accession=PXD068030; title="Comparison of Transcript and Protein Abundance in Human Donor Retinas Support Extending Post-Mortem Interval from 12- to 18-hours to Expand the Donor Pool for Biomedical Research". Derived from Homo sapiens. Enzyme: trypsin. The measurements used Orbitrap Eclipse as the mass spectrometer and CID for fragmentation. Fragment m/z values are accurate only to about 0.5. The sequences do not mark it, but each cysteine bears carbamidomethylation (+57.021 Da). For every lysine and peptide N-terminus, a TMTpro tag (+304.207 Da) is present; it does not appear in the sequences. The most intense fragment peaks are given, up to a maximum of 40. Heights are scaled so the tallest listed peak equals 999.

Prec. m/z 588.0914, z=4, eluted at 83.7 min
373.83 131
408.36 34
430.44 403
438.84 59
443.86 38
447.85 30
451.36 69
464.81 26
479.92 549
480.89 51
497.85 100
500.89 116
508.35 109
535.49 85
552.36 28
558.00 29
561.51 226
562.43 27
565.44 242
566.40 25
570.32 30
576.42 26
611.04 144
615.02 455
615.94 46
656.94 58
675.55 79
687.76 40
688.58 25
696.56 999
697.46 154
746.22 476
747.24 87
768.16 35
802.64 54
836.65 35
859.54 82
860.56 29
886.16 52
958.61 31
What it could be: {"GLEAALVYVENAHVAGK": "99%"}
Molecular formula: C94[13C]14H175N23[15N]4O30
Precursor mass error: +0.7 ppm
Intensity explained: 85%
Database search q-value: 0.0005
Protein: Cytoskeleton-associated protein 5 (CKAP5, Q14008)
Position in protein: 68-84
Order taken from the database: G1-A5
Identified fragments:
373.83  b5²⁺
408.36  y5²⁺
430.44  b6²⁺
443.86  y6²⁺
451.36  y1
479.92  b7²⁺
497.85  y11³⁺
500.89  y7²⁺
508.35  y2
535.49  y12³⁺
561.51  b8²⁺
565.44  y8²⁺
576.42  a3
611.04  b9²⁺
615.02  y9²⁺
696.56  y10²⁺
746.22  y11²⁺
768.16  b12²⁺
802.64  y12²⁺
836.65  b13²⁺
859.54  b6
860.56  b6+i
886.16  b14²⁺
958.61  b7